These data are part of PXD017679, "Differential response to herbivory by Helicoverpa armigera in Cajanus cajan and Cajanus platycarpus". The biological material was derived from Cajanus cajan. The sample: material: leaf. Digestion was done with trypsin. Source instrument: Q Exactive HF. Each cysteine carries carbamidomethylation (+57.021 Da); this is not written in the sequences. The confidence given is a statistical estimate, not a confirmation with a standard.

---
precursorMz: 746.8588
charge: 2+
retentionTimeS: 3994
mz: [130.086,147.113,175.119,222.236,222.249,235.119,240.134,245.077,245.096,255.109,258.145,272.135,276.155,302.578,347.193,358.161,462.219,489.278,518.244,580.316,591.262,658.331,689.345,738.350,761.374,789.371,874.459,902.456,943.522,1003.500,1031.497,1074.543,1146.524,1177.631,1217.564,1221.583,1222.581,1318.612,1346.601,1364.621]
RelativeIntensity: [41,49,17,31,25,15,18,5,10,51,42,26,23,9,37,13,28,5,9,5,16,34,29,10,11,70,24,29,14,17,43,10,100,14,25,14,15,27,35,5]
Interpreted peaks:
130.086,y1-NH3
147.113,y1
245.077,int. ED
255.109,b2-NH3
258.145,y2-H2O
272.135,b2
276.155,y2
347.193,y3
358.161,int. IED
462.219,y4
518.244,y9-H2O 2+
591.262,y5
658.331,b6
689.345,y12 2+
738.350,precursor-NH3 2+
761.374,a7
789.371,b7
874.459,a8
902.456,b8
1003.500,a9
1031.497,b9
1146.524,b10
1217.564,b11
1221.583,y11
1222.581,y11 13C
1318.612,a12
1346.601,b12
Interpretation: DRPAFAMIEDAEK (confidence 0.99)
Formula: C64H101N17O22S | Mass error: +0.2 ppm | Explained intensity: 82% | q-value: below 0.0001 | From protein: Cysteine synthase (KK1_018812, A0A151TB03) | Protein positions: 74-86 | Order taken from the database: P3-A6